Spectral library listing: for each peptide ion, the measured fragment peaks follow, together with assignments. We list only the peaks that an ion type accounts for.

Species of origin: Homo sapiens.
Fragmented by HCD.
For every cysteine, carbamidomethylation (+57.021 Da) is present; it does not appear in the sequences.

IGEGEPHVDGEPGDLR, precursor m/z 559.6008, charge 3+
-----
110.072  8 Imm-H
143.118  8 a2
158.093  2 y1-NH3
159.076  5 int(GE-CO)
171.113  24 b2
175.119  15 y1
187.071  14 int(GE)
207.124  5 int(PH-CO)
235.119  32 int(PH)
244.092  6 int(GEG)
270.109  8 int(PGD)
271.177  2 y2-NH3
279.157  11 y5(2+)
288.203  100 y2
300.155  4 b3
334.187  4 int(PHV)
449.214  6 int(PHVD)
547.767  11 y10(2+)
557.304  31 y5
587.282  4 y11-H2O(2+)
596.293  65 y11(2+)
635.280  8 int(PHVDGE)
689.324  13 y13(2+)
743.369  17 y7
744.837  5 y14-H2O(2+)
753.850  10 y14(2+)
773.347  6 y15-H2O(2+)
782.356  65 y15(2+)
858.393  27 y8
957.464  25 y9
1094.523  4 y10
1191.581  8 y11
-----
Confidence: firm

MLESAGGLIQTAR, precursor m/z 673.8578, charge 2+
-----
101.071  5 Imm-Q
102.055  5 Imm-E
104.053  18 Imm-M
175.119  10 y1
215.139  4 int(LE-CO)
217.136  100 a2
228.133  4 int(GGL)
242.149  5 int(IQ)
243.133  10 int(LE)
245.131  43 b2
246.156  2 y2
270.107  4 int(ESA-H2O)
288.119  2 int(ESA)
330.168  4 int(LES)
347.201  8 y3
374.174  11 b3
443.194  2 b4-H2O
475.262  17 y4
588.345  22 y5
701.432  8 y6
758.451  22 y7
815.472  84 y8
886.509  34 y9
973.540  67 y10
1102.584  60 y11
-----
Confidence: firm

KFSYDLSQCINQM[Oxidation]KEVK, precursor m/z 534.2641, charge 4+
-----
120.081  55 Imm-F
129.102  97 y1-H2O
130.086  31 y1-NH3
133.043  35 Imm-C(cam)
136.075  41 Imm-Y
147.112  51 y1
183.112  11 int(LS-H2O)
201.122  12 int(LS)
216.097  25 int(SQ)
246.126  40 int(CI-CO)
246.180  41 y2
274.121  9 int(CI)
276.169  13 b2
357.212  11 y3-H2O
363.204  9 b3
366.128  14 int(SYD)
375.223  10 y3
376.127  9 int(SQC)
446.730  20 y7(2+)
503.271  12 y8(2+)
513.196  9 int(FSYD)
526.266  13 b4
551.289  21 y9-CH4SO(2+)
583.287  44 y9(2+)
623.282  12 b5-H2O
638.312  15 y10-H2O(2+)
638.806  36 y10-NH3(2+)
641.290  100 b5
658.835  10 y11-CH4SO(2+)
690.833  25 y11(2+)
754.374  32 b6
823.396  9 b7-H2O
828.453  18 y7-CH4SO
892.453  23 y7
-----
Confidence: firm